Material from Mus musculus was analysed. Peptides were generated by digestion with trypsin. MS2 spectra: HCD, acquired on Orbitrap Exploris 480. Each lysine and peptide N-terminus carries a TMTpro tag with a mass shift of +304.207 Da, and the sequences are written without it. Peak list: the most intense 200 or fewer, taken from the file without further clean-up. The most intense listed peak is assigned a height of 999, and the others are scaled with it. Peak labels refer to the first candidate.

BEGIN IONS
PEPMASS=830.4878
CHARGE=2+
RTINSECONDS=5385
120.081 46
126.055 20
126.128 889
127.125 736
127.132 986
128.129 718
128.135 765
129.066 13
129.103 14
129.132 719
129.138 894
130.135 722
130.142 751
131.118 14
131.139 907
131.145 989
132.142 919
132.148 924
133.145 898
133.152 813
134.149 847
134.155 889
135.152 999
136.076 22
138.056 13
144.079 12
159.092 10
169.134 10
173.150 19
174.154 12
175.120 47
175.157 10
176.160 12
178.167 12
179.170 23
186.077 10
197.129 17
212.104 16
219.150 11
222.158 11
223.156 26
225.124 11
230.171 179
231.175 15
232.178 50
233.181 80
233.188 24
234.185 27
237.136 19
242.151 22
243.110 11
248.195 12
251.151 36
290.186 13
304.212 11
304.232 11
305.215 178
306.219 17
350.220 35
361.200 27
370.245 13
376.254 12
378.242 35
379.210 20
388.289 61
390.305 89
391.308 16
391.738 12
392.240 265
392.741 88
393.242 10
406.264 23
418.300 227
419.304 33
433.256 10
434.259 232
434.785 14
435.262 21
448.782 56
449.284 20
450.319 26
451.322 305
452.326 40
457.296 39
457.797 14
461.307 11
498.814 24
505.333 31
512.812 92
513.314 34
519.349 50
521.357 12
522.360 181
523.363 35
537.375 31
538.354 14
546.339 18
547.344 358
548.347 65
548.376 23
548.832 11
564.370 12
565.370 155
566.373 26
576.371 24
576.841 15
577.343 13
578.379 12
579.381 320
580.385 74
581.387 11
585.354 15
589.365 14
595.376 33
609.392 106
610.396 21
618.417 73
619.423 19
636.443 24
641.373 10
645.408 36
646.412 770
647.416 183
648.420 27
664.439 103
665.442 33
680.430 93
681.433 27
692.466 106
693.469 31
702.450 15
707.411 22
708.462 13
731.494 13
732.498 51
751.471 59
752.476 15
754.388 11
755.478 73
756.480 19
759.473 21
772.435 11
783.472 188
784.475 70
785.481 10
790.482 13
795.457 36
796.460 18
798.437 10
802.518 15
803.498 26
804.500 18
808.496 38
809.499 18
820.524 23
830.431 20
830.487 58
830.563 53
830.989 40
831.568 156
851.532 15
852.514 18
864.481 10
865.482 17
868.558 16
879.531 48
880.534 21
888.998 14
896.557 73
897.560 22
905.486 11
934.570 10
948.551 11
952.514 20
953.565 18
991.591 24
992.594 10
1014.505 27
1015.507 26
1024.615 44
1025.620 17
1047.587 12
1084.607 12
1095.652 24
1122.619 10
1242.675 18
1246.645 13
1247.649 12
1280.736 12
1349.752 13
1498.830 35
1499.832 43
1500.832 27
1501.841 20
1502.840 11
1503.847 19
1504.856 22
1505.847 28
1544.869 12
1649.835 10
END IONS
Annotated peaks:
451.322: y1 +K
538.354: y2 +S
595.376: y3 +G
708.462: y4 +I
852.514: y6 +GS
953.565: y7 +T
1084.607: y8 +M
1242.675: y10 +SA
418.300: b1 +L
505.333: b2 +S
576.371: b3 +A
707.411: b4 +M
865.482: b6 +TG
952.514: b7 +S
1122.619: b9 +IG
1047.587: b8-H2O
390.305: a1
548.376: a3
830.487: precursor^2
305.215: cleaved tag
126.128: tag reporter
127.125: tag reporter
127.132: tag reporter
128.129: tag reporter
128.135: tag reporter
129.132: tag reporter
129.138: tag reporter
130.135: tag reporter
130.142: tag reporter
131.139: tag reporter
131.145: tag reporter
132.142: tag reporter
132.148: tag reporter
133.145: tag reporter
133.152: tag reporter
134.149: tag reporter
134.155: tag reporter
135.152: tag reporter
306.219: cleaved tag isotope
391.308: a1 isotope
419.304: b1 isotope
452.326: y1 isotope
830.989: precursor^2 isotope
Interpretation: LSAMTGSIGSK
Confidence: 0.90
Molecular formula: C59[13C]14H128N14[15N]4O22S | Calculated monoisotopic mass: 1658.9522 Da | Explained intensity: 71% | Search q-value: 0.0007 | Organism: Mus musculus | Precursor neutral mass: 1658.961 Da | Residues whose order the peaks leave open: none